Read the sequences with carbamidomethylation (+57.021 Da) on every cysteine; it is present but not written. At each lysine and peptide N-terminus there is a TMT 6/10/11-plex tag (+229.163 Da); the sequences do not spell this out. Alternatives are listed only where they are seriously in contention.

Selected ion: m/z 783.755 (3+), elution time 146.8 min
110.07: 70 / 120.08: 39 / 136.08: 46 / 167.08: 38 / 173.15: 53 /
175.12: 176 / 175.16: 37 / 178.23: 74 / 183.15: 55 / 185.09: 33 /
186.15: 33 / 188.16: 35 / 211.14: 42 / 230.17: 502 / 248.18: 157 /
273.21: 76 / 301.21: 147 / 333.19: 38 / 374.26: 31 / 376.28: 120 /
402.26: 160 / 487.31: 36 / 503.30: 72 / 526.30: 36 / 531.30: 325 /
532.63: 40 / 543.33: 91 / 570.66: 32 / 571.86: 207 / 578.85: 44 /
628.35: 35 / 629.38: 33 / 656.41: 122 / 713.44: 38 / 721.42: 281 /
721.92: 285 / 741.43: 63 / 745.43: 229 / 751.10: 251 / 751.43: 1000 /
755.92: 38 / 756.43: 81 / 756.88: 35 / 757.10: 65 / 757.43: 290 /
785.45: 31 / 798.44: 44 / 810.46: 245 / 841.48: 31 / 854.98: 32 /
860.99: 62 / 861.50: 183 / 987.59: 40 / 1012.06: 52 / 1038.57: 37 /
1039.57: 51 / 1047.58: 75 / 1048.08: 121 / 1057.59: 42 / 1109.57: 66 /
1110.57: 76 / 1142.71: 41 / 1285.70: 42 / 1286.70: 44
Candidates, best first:
1) ATEPLS[Phospho]PSDKELPLASR (0.99)
PTMs: phosphorylation on S6
Calculated monoisotopic mass: 2348.2394 Da
Share of listed intensity explained: 51%
Bond coverage: 13 of 16
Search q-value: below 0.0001
Protein: ATP-dependent RNA helicase SUPV3L1, mitochondrial (Supv3l1, Q80YD1)
Organism: Mus musculus
Residues whose order the peaks leave open: P7-S8, P13-L14, A15-S16
Fragment assignments: y(1)+ 175.12; intact tag 230.17; a(1)+ 273.21; b(1)+ 301.21; y(3)+ 333.19; a(2)+ 374.26; b(2)+ 402.26; a(3)+ 503.30; y(5)-NH3+ 526.30; b(3)+ 531.30; y(5)+ 543.33; y(8)++ 571.86; b(4)+ 628.35; y(9)++ 629.38; y(6)+ 656.41; a(5)+ 713.44; y(11)++ 721.42; y(11)++ iso1 721.92; b(5)+ 741.43; parent-H3PO4+++ 751.10; y(12)-H3PO4++ 755.92; y(7)+ 785.45; b(11)-H3PO4++ 798.44; b(6)-H3PO4+ 810.46; b(12)-H3PO4++ 854.98; y(14)-H3PO4++ 860.99; b(9)-H3PO4+ 1109.57; b(9)-H3PO4+ iso1 1110.57; y(8)+ 1142.71

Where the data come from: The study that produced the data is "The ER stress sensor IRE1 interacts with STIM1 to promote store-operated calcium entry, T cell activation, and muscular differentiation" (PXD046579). Taxonomy: Mus musculus. Sample details: strain: mouse embryonic fibroblasts; material: cells; medium: 25 mM glucose medium; extract: Fe-NTA phosphopeptide enrichment; mixed genotypes: IRE1 knockout and IRE1 knockout with IRE1-HA re-expression. Proteins were proteolysed with trypsin. Acquisition details: instrument Orbitrap Fusion Lumos, fragmentation HCD.